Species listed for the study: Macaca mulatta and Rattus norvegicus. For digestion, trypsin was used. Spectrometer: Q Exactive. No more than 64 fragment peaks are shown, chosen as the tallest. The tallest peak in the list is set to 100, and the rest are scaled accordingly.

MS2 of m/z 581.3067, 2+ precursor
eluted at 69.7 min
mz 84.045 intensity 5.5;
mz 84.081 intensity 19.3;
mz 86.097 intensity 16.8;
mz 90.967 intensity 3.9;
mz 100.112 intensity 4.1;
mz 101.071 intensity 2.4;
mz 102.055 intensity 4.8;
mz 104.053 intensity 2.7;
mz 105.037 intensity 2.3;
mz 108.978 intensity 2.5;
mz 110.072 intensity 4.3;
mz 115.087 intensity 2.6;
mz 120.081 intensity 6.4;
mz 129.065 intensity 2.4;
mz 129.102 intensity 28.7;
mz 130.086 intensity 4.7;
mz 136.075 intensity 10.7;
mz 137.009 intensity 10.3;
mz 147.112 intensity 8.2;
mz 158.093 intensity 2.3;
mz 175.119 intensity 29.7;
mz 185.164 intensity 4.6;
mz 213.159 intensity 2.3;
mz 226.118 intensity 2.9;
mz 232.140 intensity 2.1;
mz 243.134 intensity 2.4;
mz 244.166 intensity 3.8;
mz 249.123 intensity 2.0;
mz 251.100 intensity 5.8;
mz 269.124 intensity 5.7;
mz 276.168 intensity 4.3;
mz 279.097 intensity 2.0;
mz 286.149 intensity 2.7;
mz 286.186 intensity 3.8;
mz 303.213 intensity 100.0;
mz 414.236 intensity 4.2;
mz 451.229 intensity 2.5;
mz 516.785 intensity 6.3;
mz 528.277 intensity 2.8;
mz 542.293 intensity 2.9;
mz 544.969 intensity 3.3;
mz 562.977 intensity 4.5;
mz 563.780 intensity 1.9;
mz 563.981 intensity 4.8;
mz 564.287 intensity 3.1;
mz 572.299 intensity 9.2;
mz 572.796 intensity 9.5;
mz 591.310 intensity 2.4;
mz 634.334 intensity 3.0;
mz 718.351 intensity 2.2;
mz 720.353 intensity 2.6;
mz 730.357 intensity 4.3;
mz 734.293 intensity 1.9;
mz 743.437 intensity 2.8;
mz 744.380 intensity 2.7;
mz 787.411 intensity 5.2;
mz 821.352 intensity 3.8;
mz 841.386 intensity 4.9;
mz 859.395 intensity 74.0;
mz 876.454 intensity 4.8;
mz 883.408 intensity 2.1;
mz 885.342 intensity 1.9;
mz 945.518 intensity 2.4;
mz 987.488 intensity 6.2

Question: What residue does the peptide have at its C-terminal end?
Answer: R = arginine.

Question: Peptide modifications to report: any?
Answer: No modifications to list.

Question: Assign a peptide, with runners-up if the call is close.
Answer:
* ERLELCDKR	high

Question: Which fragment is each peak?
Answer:
175.119	y1+
303.213	y2+
634.334	y5+
876.454	y7+
516.785	y8++
286.149	b2+
528.277	b4+
744.380	b6+
859.395	b7+
987.488	b8+
158.093	y1-NH3+
286.186	y2-NH3+
269.124	b2-NH3+
841.386	b7-H2O+
102.055	a1+
572.299	parent-H2O++
572.796	parent-NH3++
243.134	internal-LE
84.045	immonium E-H2O
84.081	immonium K-NH3
86.097	immonium L/I

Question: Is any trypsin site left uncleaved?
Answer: Cleavage did not occur after R2 and K8; the total is 2.

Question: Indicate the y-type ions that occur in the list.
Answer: y1, y2, y5, y7 and y8.

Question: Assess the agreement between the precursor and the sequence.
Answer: Calculation gives m/z 581.3059, hence an error of +1.4 ppm.

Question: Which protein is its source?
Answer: Fatty-acid amide hydrolase 1 (LOC708660, A0A5F8A2C4, Macaca mulatta), residues 42 to 50; it is shared, with other genes numbering 2.